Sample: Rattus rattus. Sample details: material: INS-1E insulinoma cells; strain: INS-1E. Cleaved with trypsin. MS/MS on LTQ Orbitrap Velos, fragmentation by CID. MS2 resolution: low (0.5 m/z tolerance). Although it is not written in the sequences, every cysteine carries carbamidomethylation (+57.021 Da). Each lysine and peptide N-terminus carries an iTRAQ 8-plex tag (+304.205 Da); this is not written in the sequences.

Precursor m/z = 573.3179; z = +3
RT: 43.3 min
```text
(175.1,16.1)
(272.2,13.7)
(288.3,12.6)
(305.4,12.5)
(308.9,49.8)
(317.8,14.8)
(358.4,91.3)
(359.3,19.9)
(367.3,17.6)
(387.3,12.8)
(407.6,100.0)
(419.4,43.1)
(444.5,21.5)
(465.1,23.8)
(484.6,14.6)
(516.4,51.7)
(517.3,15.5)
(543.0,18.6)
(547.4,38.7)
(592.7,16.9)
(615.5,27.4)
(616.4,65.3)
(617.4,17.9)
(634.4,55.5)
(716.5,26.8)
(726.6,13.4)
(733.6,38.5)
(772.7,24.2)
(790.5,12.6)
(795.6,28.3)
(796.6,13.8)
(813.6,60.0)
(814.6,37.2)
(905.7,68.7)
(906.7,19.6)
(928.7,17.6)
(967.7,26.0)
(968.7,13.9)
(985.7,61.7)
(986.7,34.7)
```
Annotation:
175.1 y1 +R
288.3 y2 +I
516.4 y4 +DL
615.5 y5 +V
716.5 y6 +T
813.6 y7 +P
407.6 y7²⁺
928.7 y8 +D
465.1 y8²⁺
985.7 y9 +G
543.0 y10²⁺ +V
419.4 b1 +N
547.4 b2 +Q
634.4 b3 +S
317.8 b3²⁺
733.6 b4 +V
367.3 b4²⁺
790.5 b5 +G
905.7 b6 +D
772.7 b12²⁺
484.6 y9-H2O²⁺
616.4 b3-H2O
444.5 b6-H2O²⁺
517.3 y4 iso1
814.6 y7 iso1
906.7 b6 iso1
986.7 y9 iso1
Assignment: NQSVGDPTVDLIR
Conf.: 99%
Other contenders: none
Modified residues: only the fixed ones | Chemical formula: C66[13C]7H124N21[15N]O25 | Monoisotopic mass: 1716.9313 Da | Precursor error: +0.3 ppm | Cleavages seen: 11 of 12 | Protein: Lysosome membrane protein 2 (Scarb2, P27615) | Location: 122-134 | Measured neutral mass: 1716.932 Da | Residues the ladder does not order: D10-L11